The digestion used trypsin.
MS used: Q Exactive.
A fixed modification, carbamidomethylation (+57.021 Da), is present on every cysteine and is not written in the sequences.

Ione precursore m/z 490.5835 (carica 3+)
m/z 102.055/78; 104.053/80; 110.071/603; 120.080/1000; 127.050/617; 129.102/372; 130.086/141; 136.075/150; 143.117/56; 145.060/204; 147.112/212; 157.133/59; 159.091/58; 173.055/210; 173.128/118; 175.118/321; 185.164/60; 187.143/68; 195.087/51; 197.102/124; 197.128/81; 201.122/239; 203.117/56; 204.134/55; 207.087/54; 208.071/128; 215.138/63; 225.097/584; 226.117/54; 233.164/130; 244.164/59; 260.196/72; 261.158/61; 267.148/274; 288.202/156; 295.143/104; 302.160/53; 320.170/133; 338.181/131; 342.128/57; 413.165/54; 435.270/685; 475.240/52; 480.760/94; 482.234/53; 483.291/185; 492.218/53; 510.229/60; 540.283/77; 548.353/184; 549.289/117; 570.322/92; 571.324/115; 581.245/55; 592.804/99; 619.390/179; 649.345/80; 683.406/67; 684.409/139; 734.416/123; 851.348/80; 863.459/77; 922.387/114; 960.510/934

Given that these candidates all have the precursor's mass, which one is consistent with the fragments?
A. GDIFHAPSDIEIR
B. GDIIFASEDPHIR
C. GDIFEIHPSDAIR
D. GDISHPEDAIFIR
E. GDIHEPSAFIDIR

Candidate D, GDISHPEDAIFIR.

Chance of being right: 0.99
Annotated peaks:
102.055	imm(E)
110.071	imm(H)
120.080	imm(F)
145.060	a2
173.055	b2
173.128	int IS-CO
175.118	y1
197.102	int SH-CO
201.122	int IS
207.087	int SH-H2O
225.097	int SH
233.164	int IF-CO
261.158	int IF
288.202	y2
320.170	int ISH-H2O
338.181	int ISH
342.128	int PED
413.165	int PEDA
435.270	y3
480.760	y8(2+)
482.234	a5
492.218	b5-H2O
510.229	b5
540.283	y9-H2O(2+)
548.353	y4
549.289	y9(2+)
592.804	y10(2+)
619.390	y5
649.345	y11(2+)
734.416	y6
851.348	b8
863.459	y7
922.387	b9
960.510	y8